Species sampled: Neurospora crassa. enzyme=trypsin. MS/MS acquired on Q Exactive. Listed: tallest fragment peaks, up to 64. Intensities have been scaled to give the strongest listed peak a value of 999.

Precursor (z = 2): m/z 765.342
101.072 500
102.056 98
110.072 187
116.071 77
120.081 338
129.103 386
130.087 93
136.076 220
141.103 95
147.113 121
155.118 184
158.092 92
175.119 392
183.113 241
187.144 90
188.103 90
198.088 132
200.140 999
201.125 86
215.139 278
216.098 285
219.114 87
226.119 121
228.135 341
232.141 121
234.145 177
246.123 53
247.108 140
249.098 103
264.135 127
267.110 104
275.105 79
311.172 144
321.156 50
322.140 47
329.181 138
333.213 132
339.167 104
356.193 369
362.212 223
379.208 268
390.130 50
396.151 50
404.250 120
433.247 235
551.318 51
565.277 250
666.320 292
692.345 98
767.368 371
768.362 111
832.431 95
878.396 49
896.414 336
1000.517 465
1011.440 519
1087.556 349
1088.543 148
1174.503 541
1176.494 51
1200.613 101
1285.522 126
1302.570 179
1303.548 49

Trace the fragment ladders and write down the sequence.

The precursor appears at m/z 765.342 with charge 2+; its neutral mass is 1528.669 Da.

y series, C-terminal end first, starting from the mass of water plus a proton (19.018):
y1 175.119: +156.101 = R
y2 232.141: +57.022 = G
y3 379.208: +147.067 = F
y 565.277: +186.069 = a gap that fits W, or A + D, or E + G (order open)
y 666.320: +101.043 = T
y 767.368: +101.048 = T
y 896.414: +129.046 = E
y 1011.440: +115.026 = D
y 1174.503: +163.063 = Y
y 1302.570: +128.067 = Q
Final y -> MH+: 227.11 = an unread stretch

Here is the b series, read from the N-terminus and starting from a proton (1.007):
b2 228.135: +227.128 = a gap that fits A + R, or L/I + N, or Q + V (order open)
b3 356.193: +128.058 = Q

Result: [gap 227.128]QYDETT[gap 186.069]FGR, incomplete where a mass is shown.

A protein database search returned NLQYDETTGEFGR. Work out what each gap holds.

227.128: NL, 227.127 by calculation
186.069: GE, 186.064 by calculation
Total: 1528.679 Da calculated, 1528.669 Da from the precursor.

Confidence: probable
Assignments: a2 200.140 | y10 1174.503 | y9 1011.440 | imm. Q 101.072 | y1 175.119 | y7 767.368 | b3 356.193 | b2 228.135 | imm. F 120.081 | y8 896.414 | y6 666.320 | y3 379.208 | y5 565.277 | imm. Y 136.076 | y11 1302.570 | y11-NH3 1285.522 | y2 232.141 | b3-NH3 339.167 | imm. E 102.056 | y1-NH3 158.092 | y8-H2O 878.396